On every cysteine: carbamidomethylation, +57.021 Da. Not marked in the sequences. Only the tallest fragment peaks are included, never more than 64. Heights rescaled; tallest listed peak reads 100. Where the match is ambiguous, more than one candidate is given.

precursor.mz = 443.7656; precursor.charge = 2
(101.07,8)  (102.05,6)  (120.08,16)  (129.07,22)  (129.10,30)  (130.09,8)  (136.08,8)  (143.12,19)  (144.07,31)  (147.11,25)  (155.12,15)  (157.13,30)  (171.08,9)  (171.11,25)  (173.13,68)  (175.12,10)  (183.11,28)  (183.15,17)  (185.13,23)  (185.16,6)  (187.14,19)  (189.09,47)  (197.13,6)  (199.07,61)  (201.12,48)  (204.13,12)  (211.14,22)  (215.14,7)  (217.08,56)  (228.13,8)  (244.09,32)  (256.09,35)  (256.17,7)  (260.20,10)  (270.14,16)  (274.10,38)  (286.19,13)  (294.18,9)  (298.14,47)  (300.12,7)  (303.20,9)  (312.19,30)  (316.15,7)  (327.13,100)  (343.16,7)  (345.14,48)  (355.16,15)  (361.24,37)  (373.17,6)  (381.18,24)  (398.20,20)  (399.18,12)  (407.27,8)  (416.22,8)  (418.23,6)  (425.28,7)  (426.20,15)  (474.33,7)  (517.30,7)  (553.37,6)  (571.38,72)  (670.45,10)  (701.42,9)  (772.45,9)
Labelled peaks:
mz,ion
129.10,y1-H2O
130.09,y1-NH3
147.11,y1
189.09,a2
199.07,b2-H2O
217.08,b2
260.20,y2
286.19,y5++
294.18,internal PIT-H2O
298.14,b3-H2O
312.19,internal PIT
316.15,b3
361.24,y3
425.28,internal PITL
474.33,y4
553.37,y5-H2O
571.38,y5
670.45,y6
Possible sequences:
1. DTVPITLK, 99%
Mods: none | Chemical formula: C40H71N9O13 | Matched intensity: 35% | Cleavages seen: 6 of 7 | Precursor neutral mass: 885.517 Da | Cleavage: one end was not made by the enzyme | Residues whose order the peaks leave open: D1-T2

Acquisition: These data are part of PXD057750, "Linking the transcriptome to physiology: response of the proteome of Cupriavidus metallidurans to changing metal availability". Taxonomy: Cupriavidus metallidurans CH34. Enzyme used for proteolysis: trypsin. Spectra were acquired by HCD fragmentation; the instrument was Orbitrap Exploris 480.